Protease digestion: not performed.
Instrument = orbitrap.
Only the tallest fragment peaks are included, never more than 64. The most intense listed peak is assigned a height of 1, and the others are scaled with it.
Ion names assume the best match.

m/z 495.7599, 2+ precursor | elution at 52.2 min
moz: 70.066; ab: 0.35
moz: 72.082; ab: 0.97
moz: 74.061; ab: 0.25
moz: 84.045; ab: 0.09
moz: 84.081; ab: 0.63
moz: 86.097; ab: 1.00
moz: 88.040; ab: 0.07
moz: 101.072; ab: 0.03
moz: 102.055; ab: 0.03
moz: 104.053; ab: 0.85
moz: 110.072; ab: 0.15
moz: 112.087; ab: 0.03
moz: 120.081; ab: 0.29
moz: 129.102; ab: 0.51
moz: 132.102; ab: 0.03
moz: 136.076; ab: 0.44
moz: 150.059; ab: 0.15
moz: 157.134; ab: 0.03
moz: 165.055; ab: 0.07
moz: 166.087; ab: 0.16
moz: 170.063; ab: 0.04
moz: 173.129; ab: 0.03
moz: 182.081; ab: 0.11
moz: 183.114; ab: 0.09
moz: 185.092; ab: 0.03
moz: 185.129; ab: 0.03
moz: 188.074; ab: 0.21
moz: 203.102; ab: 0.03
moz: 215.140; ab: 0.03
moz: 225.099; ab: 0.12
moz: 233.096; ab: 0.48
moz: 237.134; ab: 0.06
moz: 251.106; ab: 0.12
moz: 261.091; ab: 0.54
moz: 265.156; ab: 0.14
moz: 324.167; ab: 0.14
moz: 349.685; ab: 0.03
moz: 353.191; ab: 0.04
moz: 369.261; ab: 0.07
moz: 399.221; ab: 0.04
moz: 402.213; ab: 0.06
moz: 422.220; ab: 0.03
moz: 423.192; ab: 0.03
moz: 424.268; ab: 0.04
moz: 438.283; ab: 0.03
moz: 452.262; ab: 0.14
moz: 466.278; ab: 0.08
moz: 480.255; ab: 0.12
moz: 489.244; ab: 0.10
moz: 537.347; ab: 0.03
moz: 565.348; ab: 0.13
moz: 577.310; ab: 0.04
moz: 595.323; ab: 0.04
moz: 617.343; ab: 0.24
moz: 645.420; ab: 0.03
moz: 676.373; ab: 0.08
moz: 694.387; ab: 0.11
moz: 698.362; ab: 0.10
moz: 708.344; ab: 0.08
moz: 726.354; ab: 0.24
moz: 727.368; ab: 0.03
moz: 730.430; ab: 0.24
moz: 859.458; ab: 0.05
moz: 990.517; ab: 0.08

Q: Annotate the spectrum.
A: Imm-V (72.082) | Imm-E-H2O (84.045) | Imm-K-NH3 (84.081) | Imm-L/I (86.097) | Imm-E (102.055) | Imm-M (104.053) | Imm-H (110.072) | Imm-F (120.081) | y1 (166.087) | internal-SH (225.099) | a2 (233.096) | internal-HV (237.134) | b2 (261.091) | y2 (265.156) | internal-SHV (324.167) | internal-KSH (353.191) | y3 (402.213) | internal-KSHV (452.262) | internal-IKSH (466.278) | y4 (489.244) | y5 (617.343) | a6 (698.362) | b6-H2O (708.344) | b6 (726.354) | y6 (730.430) | y7 (859.458)

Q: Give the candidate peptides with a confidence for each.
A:
  MEIKSHVF	almost certain

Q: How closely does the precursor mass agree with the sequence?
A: Error +4.9 ppm vs. calculated m/z 495.7575.

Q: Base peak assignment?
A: m/z 86.097 is due to Imm-L/I, that is, the immonium ion of leucine or isoleucine.

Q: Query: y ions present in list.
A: y1, y2, y3, y4, y5, y6 and y7.